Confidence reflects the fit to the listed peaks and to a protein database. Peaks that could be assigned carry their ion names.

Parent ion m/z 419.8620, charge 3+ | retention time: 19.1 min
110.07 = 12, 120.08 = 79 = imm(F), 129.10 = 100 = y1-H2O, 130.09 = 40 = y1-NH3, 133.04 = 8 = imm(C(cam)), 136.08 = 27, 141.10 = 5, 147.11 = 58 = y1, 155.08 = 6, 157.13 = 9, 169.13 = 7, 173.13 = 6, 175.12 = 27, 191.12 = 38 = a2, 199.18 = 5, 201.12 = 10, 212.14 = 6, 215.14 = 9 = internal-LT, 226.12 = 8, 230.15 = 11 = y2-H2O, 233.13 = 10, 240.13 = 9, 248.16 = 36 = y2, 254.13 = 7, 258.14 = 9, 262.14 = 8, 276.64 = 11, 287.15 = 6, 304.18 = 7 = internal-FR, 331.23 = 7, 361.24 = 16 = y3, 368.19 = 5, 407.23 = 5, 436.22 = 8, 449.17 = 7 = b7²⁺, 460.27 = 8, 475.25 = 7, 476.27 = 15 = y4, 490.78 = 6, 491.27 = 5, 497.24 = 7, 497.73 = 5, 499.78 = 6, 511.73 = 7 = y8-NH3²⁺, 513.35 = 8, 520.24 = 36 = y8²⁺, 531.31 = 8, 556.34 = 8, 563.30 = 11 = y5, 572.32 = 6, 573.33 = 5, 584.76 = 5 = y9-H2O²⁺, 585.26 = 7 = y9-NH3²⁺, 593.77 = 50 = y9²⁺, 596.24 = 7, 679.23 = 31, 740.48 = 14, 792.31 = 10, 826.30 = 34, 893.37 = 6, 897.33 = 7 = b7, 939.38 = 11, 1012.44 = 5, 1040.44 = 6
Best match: AFRC(+57.02)C(+57.02)SDLTK
Certainty: 99%
Mods: carbamidomethylation on C4 and carbamidomethylation on C5; Theoretical neutral mass: 1256.5642 Da; Precursor mass error: -0.0 ppm; Bond coverage: 7 of 9; Measured neutral mass: 1256.564 Da

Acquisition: The method of fragmentation was HCD. Origin: chemical peptide synthesis.